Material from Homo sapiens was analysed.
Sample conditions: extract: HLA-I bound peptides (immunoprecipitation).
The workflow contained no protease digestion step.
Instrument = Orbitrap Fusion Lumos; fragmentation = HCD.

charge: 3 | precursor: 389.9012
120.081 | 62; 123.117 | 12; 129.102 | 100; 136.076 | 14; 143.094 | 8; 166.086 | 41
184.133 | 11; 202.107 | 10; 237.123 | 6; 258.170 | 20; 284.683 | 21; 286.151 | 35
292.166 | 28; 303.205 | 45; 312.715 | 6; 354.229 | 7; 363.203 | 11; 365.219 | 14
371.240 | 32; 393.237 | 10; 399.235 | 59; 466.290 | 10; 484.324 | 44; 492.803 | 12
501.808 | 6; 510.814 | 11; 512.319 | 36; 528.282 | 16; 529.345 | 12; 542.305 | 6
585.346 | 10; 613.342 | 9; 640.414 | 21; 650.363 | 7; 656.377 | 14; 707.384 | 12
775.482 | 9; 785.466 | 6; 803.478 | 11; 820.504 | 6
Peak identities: y_1 +F (166.086); y_2 +A (237.123); y_3 +K (365.219); y_4 +Y (528.282); y_5 +K (656.377); b_2 +RE (286.151); b_3 +L (399.235); b_4 +L (512.319); b_5 +K (640.414); b_6 +Y (803.478); b_7++ +K (466.290); b_8++ +A (501.808); b_6-H2O (785.466); b_6-H2O++ (393.237); b_8-H2O++ (492.803); a_3 (371.240); a_4 (484.324); a_6 (775.482); internal-KY (292.166); internal-YKA (363.203); immonium F (120.081); immonium Y (136.076)
Likeliest peptide: RELLKYKAF, firm
Modified residues: none | Elemental formula: C56H90N14O13 | Mass error: +0.5 ppm | Matched intensity: 61% | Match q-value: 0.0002 | From protein: Phospholipase D1 (PLD1, Q13393) | Precursor neutral mass: 1166.682 Da